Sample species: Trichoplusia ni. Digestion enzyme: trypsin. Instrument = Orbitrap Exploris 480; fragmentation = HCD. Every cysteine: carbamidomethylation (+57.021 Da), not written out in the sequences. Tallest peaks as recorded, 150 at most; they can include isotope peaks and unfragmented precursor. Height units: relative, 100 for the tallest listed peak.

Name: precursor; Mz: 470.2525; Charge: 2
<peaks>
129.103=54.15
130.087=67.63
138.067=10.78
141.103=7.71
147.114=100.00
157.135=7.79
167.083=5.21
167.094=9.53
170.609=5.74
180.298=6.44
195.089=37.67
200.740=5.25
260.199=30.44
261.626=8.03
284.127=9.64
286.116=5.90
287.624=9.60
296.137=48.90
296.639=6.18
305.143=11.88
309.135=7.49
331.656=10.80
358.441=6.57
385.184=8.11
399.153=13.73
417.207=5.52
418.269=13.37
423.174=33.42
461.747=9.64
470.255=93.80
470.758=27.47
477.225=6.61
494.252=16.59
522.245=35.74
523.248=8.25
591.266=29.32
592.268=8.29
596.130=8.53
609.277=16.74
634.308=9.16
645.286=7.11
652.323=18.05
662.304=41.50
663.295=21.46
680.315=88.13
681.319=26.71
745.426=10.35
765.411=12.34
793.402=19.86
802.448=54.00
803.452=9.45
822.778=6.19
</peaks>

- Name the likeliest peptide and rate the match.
  1. HGNNVSAIK - 0.99

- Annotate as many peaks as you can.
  {"147.114": "y1+ +K", "260.199": "y2+ +I", "418.269": "y4+ +SA", "745.426": "y7+ +NNV", "802.448": "y8+ +G", "195.089": "b2+ +HG", "309.135": "b3+ +N", "423.174": "b4+ +N", "522.245": "b5+ +V", "261.626": "b5++", "609.277": "b6+ +S", "305.143": "b6++", "680.315": "b7+ +A", "793.402": "b8+ +I", "129.103": "y1-H2O+", "130.087": "y1-NH3+", "591.266": "b6-H2O+", "296.137": "b6-H2O++", "662.304": "b7-H2O+", "663.295": "b7-NH3+", "331.656": "b7-H2O++", "167.094": "a2+", "494.252": "a5+", "652.323": "a7+", "765.411": "a8+", "461.747": "p-NH3++", "470.255": "p++", "286.116": "internal-GNN", "385.184": "internal-GNNV", "296.639": "b6-H2O++ iso1", "470.758": "p++ iso1", "523.248": "b5+ iso1", "592.268": "b6-H2O+ iso1", "681.319": "b7+ iso1", "803.452": "y8+ iso1"}

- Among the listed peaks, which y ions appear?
  y1, y2, y4, y7 and y8.